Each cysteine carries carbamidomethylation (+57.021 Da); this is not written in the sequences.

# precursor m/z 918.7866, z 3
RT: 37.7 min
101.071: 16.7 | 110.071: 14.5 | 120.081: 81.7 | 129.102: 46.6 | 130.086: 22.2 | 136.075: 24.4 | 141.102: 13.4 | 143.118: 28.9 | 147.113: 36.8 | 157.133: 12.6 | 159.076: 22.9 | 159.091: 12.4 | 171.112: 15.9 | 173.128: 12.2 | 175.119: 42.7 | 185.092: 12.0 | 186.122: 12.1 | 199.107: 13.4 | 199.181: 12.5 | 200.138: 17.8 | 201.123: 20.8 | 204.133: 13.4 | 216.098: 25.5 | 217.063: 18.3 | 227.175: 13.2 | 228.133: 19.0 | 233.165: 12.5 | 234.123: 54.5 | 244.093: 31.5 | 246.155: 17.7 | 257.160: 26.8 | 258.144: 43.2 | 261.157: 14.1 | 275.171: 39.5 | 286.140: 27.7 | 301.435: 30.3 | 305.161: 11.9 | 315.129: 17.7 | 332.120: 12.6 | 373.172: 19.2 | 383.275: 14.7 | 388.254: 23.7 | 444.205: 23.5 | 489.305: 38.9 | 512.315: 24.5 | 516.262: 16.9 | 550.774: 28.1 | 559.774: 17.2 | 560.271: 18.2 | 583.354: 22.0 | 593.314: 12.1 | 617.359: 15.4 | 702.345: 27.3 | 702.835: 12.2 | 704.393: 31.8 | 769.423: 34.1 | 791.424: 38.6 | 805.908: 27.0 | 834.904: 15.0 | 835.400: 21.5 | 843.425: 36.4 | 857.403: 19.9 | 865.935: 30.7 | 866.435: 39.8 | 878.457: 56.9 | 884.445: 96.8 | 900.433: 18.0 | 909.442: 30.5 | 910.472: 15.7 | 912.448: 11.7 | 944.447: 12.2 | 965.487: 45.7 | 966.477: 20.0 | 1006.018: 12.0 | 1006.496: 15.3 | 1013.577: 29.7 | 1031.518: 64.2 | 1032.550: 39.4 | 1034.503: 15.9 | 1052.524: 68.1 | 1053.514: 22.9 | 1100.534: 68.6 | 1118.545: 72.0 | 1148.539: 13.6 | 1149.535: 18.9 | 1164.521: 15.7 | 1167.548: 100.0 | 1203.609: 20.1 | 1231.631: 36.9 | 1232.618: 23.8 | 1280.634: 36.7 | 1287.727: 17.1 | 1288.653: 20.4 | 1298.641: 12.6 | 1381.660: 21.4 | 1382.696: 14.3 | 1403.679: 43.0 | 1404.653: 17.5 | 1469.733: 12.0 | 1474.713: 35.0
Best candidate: RLLEAGEDFSLGDALDSSSSSQTIQK (99%)
Formula: C115H188N32O46; Calculated monoisotopic mass: 2753.3355 Da; Error: +0.9 ppm; Intensity explained: 63%; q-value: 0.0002
Identified fragments: 1167.548 y11+ | 884.445 b8+ | 120.081 imm(F) | 1118.545 b10+ | 1100.534 b10-H2O+ | 1052.524 y10+ | 1031.518 b9+ | 878.457 y8+ | 129.102 y1-H2O+ | 965.487 y9+ | 258.144 y2-NH3+ | 1403.679 b13+ | 866.435 b8-H2O+ | 275.171 y2+ | 489.305 y4+ | 791.424 y7+ | 1231.631 b11+ | 147.113 y1+ | 1280.634 y12+ | 1474.713 b14+ | 769.423 b7+ | 704.393 y6+ | 244.093 GDA internal | 143.118 LG-CO internal | 550.774 b10-H2O++ | 286.140 LGD internal | 702.345 b13++ | 257.160 y2-H2O+ | 216.098 SQ internal | 512.315 b4+ | 388.254 y3+ | 130.086 y1-NH3+ | 583.354 b5+ | 201.123 SL internal | 1288.653 b12+ | 373.172 SLGD internal | 1149.535 y11-H2O+ | 560.271 b10++ iso1 | 559.774 b10++ | 516.262 b9++ | 101.071 imm(Q) | 171.112 LG internal | 1034.503 y10-H2O+ | 617.359 y5+ | 383.275 b3+ | 227.175 LL internal | 199.181 LL-CO internal | 173.128 SL-CO internal

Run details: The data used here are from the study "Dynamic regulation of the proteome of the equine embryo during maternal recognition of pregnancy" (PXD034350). Species: Equus caballus. Experimental condition: material: embryo (conceptus). Proteolytic enzyme: trypsin. Measured on Q Exactive HF (HCD).